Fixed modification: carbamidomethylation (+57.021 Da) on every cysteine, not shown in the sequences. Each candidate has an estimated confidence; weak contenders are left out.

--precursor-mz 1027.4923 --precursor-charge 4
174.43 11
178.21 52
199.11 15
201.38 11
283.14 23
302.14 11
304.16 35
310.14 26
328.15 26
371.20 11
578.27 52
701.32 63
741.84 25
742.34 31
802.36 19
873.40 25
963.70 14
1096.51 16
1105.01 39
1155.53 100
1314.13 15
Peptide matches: {"QSADAPTEKVTLSSEHEPATEVFGLPTEPGQATPQGDER": "possible"}
Measured neutral mass: 4105.940 Da
Matched peaks:
- internal PT, 199.11
- internal PGQ, 283.14
- y2, 304.16
- internal PTE-H2O, 310.14
- internal PTE, 328.15
- y11++, 578.27
- y6, 701.32
- y14++, 741.84
- y14++ isotope, 742.34
- y7, 802.36
- y8, 873.40
- b21-NH3++, 1096.51
- b21++, 1105.01
- y11, 1155.53

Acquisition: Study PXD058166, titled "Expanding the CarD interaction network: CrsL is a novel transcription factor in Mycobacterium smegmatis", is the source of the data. The analysed material came from Mycolicibacterium smegmatis. Anti-FLAG M2 resin immunoprecipitation from lysates, elution with 3x FLAG peptide, tryptic digestion; nanoLC on Acclaim PepMap100 50 cm column coupled to Orbitrap Fusion Lumos, label-free. Sample details: material: cells; genotype: wild type (untagged); time: stationary phase (24 h); medium: Middlebrook 7H9 with 0.2% glycerol and 0.05% Tween 80; extract: anti-FLAG immunoprecipitation eluate. The sample was digested using trypsin. Run on Orbitrap Fusion Lumos, fragmented with HCD.